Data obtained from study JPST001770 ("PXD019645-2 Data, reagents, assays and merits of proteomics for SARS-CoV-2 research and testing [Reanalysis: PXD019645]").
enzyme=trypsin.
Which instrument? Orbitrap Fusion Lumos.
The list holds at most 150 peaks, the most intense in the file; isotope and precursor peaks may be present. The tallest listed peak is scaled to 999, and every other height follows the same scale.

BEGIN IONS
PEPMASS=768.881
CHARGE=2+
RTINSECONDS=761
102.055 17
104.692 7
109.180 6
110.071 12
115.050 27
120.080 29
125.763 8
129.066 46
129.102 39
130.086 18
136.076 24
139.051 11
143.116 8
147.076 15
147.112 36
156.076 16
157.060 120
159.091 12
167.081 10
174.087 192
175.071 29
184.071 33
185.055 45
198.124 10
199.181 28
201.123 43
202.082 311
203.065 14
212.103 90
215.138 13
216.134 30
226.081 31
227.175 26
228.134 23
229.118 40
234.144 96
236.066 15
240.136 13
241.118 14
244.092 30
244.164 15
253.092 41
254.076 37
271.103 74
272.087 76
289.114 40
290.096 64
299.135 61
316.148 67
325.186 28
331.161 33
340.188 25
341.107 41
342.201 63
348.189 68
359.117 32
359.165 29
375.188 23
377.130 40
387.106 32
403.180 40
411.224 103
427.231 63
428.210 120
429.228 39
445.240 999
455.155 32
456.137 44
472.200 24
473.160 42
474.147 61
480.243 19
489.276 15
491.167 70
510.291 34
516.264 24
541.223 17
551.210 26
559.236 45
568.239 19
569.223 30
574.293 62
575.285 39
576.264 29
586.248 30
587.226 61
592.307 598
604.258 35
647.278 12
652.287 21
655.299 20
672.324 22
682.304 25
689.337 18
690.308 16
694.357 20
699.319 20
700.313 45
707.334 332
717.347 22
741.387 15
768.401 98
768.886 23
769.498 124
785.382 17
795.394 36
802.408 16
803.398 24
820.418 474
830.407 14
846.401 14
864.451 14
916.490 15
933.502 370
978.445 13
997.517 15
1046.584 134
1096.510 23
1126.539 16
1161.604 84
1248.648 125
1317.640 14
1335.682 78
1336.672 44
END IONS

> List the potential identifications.
NSSSDLLLDFPNSK
Estimated confidence: 99%

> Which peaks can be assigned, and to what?
F immonium at 120.08; y1-18 at 129.10; y1-17 at 130.09; internal SS-28 at 147.08; y1 at 147.11; internal SS-18 at 157.06; a2 at 174.09; internal SS at 175.07; b2-18 at 184.07; b2-17 at 185.06; internal LL-28 at 199.18; internal DL-28 at 201.12; b2 at 202.08; internal SD at 203.07; internal PN at 212.10; y2-18 at 216.13; internal LL at 227.18; internal DL at 229.12; y2 at 234.14; b3-18 at 271.10; b3-17 at 272.09; b3 at 289.11; internal SSD at 290.10; internal PNS at 299.14; internal SDL at 316.15; y3-17 at 331.16; internal DLL at 342.20; y3 at 348.19; b4-17 at 359.12; internal SSSD at 377.13; internal SSDL at 403.18; y4-18 at 427.23; y4-17 at 428.21; y4 at 445.24; b5-18 at 473.16; b5-17 at 474.15; b5 at 491.17; y5-18 at 574.29; y5-17 at 575.29; a6 at 576.26; b6-18 at 586.25; b6-17 at 587.23; y5 at 592.31; b6 at 604.26; y6-17 at 690.31; b7-17 at 700.31; y6 at 707.33; y7-18 at 802.41; y7-17 at 803.40; y7 at 820.42; y8 at 933.50; y9 at 1046.58; y10 at 1161.60; y11 at 1248.65; y12 at 1335.68

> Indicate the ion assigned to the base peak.
The peak at m/z 445.240 is y4: the last 4 residues (PNSK), charge 1+.

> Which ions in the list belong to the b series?
b2, b3, b5 and b6.

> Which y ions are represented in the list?
y1, y2, y3, y4, y5, y6, y7, y8, y9, y10, y11 and y12.

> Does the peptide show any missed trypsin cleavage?
The peptide contains none.